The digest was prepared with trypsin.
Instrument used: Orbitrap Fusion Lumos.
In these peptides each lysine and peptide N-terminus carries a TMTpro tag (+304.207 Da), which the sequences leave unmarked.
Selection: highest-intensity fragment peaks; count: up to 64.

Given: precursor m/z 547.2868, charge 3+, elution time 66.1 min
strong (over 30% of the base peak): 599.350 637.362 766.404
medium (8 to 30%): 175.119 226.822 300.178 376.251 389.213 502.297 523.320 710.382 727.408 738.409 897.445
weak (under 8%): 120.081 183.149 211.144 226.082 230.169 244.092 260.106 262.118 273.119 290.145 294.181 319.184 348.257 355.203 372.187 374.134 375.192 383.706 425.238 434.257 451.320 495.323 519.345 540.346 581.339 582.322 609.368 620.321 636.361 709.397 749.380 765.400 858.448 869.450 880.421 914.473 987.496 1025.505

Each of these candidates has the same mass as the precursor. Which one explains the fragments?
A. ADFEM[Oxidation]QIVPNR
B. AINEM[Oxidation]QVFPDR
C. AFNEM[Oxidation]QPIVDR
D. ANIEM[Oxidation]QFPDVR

Candidate C: AFNEM[Oxidation]QPIVDR.

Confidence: confident, 99%
Peak identities: y5 at 599.35, b4 at 766.40, b3 at 637.36, b1 at 376.25, b2 at 523.32, y6 at 727.41, y1 at 175.12, y6-NH3 at 710.38, a4 at 738.41, y3 at 389.21, y4 at 502.30, y5²⁺ at 300.18, internal-PI-CO at 183.15, y6-H2O²⁺ at 355.20, internal-PI at 211.14, imm F at 120.08, y2 at 290.15, y5-NH3 at 582.32, y3-NH3 at 372.19, b4-NH3 at 749.38, y2-NH3 at 273.12, y6-H2O at 709.40, a3 at 609.37, a1 at 348.26, a2 at 495.32, internal-NE at 244.09, internal-PIVD at 425.24, internal-FN at 262.12, y5-H2O at 581.34, internal-NE-H2O at 226.08